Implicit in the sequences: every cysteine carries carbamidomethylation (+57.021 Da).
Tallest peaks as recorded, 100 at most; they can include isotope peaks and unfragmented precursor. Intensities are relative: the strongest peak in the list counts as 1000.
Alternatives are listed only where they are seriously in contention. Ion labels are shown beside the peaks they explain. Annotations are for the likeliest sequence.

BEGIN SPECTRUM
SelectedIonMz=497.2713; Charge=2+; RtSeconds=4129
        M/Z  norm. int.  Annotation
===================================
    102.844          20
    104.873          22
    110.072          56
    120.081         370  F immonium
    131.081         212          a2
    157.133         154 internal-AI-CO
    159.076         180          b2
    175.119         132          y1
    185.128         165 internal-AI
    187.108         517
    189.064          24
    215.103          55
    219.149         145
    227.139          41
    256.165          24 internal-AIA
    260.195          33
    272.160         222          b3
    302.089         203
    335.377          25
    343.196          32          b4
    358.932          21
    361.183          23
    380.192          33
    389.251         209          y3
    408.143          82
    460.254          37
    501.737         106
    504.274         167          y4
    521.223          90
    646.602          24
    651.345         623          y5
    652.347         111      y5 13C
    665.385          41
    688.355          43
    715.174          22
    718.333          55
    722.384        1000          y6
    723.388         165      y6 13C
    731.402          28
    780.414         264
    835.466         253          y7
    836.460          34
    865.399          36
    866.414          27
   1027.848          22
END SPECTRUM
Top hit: SAIAFDTIR
Assignment confidence: 0.99
Modified residues: none | Chemical formula: C44H72N12O14 | Calculated monoisotopic mass: 992.5291 Da | Intensity explained: 65% | Source protein: Cysteine--tRNA ligase (cysS, A0A3S6QMX7) | Protein positions: 43-51 | Taxon: Liquorilactobacillus hordei | Observed mass: 992.528 Da

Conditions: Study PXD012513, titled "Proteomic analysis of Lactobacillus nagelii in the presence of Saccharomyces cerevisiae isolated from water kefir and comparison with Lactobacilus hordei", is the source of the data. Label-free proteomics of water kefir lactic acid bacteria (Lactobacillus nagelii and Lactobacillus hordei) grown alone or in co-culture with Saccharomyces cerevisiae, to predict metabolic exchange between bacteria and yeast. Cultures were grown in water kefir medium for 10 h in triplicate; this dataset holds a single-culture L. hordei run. Conditions of this sample: organism: Liquorilactobacillus hordei; strain: TMW 1.1822; material: whole culture cells; treatment: none (single culture); time: 10 hour; medium: water kefir medium. Protease: trypsin. Acquisition details: instrument Q Exactive HF, fragmentation HCD.